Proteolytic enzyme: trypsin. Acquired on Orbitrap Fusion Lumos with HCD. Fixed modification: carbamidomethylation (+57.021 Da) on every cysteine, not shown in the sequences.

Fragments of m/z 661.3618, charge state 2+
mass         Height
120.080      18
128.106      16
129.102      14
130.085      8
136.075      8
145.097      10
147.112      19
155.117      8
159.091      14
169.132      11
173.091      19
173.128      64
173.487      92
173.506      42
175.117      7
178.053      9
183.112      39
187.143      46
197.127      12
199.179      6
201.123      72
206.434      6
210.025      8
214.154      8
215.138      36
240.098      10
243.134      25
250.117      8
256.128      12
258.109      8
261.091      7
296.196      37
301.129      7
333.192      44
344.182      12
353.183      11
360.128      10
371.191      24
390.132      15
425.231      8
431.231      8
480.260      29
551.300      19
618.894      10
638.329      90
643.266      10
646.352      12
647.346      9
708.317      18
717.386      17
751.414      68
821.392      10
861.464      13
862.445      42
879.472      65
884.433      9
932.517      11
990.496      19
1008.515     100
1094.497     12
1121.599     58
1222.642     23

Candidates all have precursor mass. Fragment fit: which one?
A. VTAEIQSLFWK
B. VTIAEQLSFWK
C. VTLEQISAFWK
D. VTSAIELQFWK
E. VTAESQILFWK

C, peptide VTLEQISAFWK.

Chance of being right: 99%
Annotated peaks: immonium F at 120.080, y1-H2O at 129.102, y1-NH3 at 130.085, y1 at 147.112, immonium W at 159.091, a2 at 173.128, b2-H2O at 183.112, int TL-CO at 187.143, int TL-H2O at 197.127, b2 at 201.123, int TL at 215.138, int EQ-H2O at 240.098, int LE at 243.134, int EQ at 258.109, b3-H2O at 296.196, y2 at 333.192, int TLE at 344.182, int LEQ-H2O at 353.183, int LEQ at 371.191, y7-H2O++ at 431.231, y3 at 480.260, y4 at 551.300, y5 at 638.329, y6 at 751.414, y7-H2O at 861.464, y7-NH3 at 862.445, y7 at 879.472, y8-H2O at 990.496, y8 at 1008.515, y9 at 1121.599, y10 at 1222.642